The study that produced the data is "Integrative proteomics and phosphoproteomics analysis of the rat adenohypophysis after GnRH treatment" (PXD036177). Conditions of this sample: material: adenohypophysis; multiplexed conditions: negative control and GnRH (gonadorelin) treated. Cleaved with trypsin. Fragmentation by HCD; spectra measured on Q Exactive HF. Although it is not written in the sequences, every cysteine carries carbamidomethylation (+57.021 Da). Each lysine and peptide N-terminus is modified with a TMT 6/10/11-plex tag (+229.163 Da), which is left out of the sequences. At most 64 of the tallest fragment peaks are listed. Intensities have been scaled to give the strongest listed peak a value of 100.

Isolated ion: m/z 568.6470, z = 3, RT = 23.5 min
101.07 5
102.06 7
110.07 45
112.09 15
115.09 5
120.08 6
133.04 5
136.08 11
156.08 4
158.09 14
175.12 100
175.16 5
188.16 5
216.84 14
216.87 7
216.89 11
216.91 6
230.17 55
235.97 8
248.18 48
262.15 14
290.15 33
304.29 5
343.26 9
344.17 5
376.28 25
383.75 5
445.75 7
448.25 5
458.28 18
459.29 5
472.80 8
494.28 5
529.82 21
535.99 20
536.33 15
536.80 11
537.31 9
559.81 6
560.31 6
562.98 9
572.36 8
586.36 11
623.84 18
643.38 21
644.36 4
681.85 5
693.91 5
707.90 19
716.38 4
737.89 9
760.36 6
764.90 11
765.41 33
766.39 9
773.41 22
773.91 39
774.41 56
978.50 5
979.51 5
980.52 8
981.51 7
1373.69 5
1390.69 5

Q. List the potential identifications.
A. LDKENLNEDR 0.90

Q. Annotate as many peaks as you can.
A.
102.06	E immonium
112.09	R-NH3 immonium
158.09	y1-NH3
175.12	y1
230.17	whole tag
290.15	y2
343.26	b1
458.28	b2
472.80	b4^2+
529.82	b5^2+
562.98	prec-NH3^3+
586.36	b6^2+
623.84	y8^2+
643.38	b7^2+
707.90	b8^2+
716.38	int. DKEN
760.36	y6
765.41	b9^2+

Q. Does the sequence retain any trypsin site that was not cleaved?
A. 1: after K3.

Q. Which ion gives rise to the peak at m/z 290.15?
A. You are looking at y2 at m/z 290.15, which corresponds to the last 2 residues (DR), charge 1+.